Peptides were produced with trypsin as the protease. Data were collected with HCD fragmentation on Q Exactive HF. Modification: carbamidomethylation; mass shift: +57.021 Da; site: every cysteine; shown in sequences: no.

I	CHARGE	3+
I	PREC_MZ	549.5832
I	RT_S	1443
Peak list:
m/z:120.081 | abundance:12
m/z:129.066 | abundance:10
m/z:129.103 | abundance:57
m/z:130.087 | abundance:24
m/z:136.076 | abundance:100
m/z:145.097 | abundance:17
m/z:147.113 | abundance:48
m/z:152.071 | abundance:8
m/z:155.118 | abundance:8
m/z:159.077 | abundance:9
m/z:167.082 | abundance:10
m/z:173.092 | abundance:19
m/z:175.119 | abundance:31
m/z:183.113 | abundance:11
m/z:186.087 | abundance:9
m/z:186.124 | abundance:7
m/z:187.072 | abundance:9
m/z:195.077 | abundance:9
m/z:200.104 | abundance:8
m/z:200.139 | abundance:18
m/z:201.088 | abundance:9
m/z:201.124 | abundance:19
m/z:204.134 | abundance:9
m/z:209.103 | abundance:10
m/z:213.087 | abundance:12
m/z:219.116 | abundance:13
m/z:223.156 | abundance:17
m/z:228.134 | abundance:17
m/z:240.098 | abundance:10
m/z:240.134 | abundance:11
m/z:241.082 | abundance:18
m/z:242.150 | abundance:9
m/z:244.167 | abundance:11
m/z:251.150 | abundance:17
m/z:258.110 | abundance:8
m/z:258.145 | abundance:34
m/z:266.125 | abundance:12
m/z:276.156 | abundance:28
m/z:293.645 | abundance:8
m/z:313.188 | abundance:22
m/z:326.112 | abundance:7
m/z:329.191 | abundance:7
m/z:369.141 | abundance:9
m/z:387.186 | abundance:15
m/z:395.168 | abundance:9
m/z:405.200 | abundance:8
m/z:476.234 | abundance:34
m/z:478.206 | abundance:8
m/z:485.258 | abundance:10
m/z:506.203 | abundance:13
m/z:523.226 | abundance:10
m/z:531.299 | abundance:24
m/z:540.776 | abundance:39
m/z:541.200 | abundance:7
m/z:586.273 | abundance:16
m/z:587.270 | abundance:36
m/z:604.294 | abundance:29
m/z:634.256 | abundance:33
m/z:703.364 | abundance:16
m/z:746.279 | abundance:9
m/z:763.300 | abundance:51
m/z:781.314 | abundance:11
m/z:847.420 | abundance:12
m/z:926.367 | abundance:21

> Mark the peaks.
- y(1)-18, 129.103
- y(1)-17, 130.087
- imm. Y, 136.076
- y(1), 147.113
- internal AE-28, 173.092
- internal QA, 200.104
- internal VQ-28, 200.139
- internal AE, 201.088
- internal VQ, 228.134
- internal EQ-18, 240.098
- b(2)-18, 241.082
- internal EQ, 258.110
- y(2)-18, 258.145
- internal QH, 266.125
- y(2), 276.156
- y(5)-18(2+), 293.645
- b(3)-18, 369.141
- y(3)-18, 387.186
- internal EQH, 395.168
- y(3), 405.200
- y(4), 476.234
- b(4)-18, 506.203
- internal EQHQ, 523.226
- y(5)-17, 587.270
- y(5), 604.294
- b(5)-18, 634.256
- y(6), 703.364
- b(6)-18, 763.300
- b(6), 781.314
- b(7)-18, 926.367

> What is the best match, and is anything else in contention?
EEQHQEYVQAEEK (very high)